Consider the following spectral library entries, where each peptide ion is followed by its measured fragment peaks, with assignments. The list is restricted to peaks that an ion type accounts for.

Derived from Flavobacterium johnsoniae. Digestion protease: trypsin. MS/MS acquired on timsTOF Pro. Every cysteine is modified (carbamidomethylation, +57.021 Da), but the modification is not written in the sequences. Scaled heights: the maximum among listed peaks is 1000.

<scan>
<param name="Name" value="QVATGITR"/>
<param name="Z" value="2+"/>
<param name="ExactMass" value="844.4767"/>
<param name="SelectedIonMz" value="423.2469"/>
<peakList>
  <p mz="228.135" intensity="13" label="b2"/>
  <p mz="259.139" intensity="27" label="y2-NH3"/>
  <p mz="276.165" intensity="32" label="y2"/>
  <p mz="282.144" intensity="16" label="b3-NH3"/>
  <p mz="383.195" intensity="18" label="b4-NH3"/>
  <p mz="389.250" intensity="36" label="y3"/>
  <p mz="429.244" intensity="32" label="y4-NH3"/>
  <p mz="439.234" intensity="18" label="b5-H2O"/>
  <p mz="446.273" intensity="312" label="y4"/>
  <p mz="529.306" intensity="34" label="y5-H2O"/>
  <p mz="547.321" intensity="434" label="y5"/>
  <p mz="552.311" intensity="20" label="b6-H2O"/>
  <p mz="600.348" intensity="96" label="y6-H2O"/>
  <p mz="601.331" intensity="28" label="y6-NH3"/>
  <p mz="618.358" intensity="1000" label="y6"/>
  <p mz="717.424" intensity="192" label="y7"/>
</peakList>
</scan>
Confidence: high, 99%

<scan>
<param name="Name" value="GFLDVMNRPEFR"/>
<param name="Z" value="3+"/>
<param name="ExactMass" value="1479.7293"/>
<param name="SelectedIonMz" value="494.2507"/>
<peakList>
  <p mz="322.188" intensity="101" label="y2"/>
  <p mz="328.190" intensity="11" label="int(LDV)"/>
  <p mz="433.206" intensity="22" label="b4"/>
  <p mz="488.252" intensity="17" label="prec-H2O³⁺"/>
  <p mz="531.256" intensity="19" label="y4-NH3"/>
  <p mz="548.283" intensity="61" label="y4"/>
  <p mz="629.816" intensity="26" label="y10-H2O²⁺"/>
  <p mz="801.402" intensity="82" label="y6-NH3"/>
  <p mz="949.468" intensity="112" label="y7"/>
  <p mz="1048.540" intensity="378" label="y8"/>
  <p mz="1163.564" intensity="947" label="y9"/>
  <p mz="1276.650" intensity="1000" label="y10"/>
</peakList>
</scan>
Confidence: high, 99%

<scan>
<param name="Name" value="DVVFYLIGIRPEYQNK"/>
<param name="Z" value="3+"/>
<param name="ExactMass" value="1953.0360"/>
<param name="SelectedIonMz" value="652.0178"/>
<peakList>
  <p mz="215.103" intensity="41" label="b2"/>
  <p mz="219.150" intensity="15" label="int(VF-CO)"/>
  <p mz="247.145" intensity="35" label="int(VF)"/>
  <p mz="314.174" intensity="43" label="b3"/>
  <p mz="410.211" intensity="11" label="int(VFY)"/>
  <p mz="424.228" intensity="24" label="int(FYL)"/>
  <p mz="461.237" intensity="46" label="b4"/>
  <p mz="524.284" intensity="12" label="y8²⁺"/>
  <p mz="552.284" intensity="34" label="y4"/>
  <p mz="624.306" intensity="58" label="b5"/>
  <p mz="665.880" intensity="304" label="y11²⁺"/>
  <p mz="693.386" intensity="18" label="b12-NH3²⁺"/>
  <p mz="778.371" intensity="92" label="y6"/>
  <p mz="850.480" intensity="23" label="b7"/>
  <p mz="917.451" intensity="22" label="y7-NH3"/>
  <p mz="934.486" intensity="17" label="y7"/>
  <p mz="1104.566" intensity="258" label="y9"/>
  <p mz="1200.637" intensity="13" label="y10-NH3"/>
  <p mz="1217.664" intensity="272" label="y10"/>
  <p mz="1493.822" intensity="756" label="y12"/>
  <p mz="1640.883" intensity="1000" label="y13"/>
  <p mz="1739.955" intensity="500" label="y14"/>
</peakList>
</scan>
Confidence: high, 99%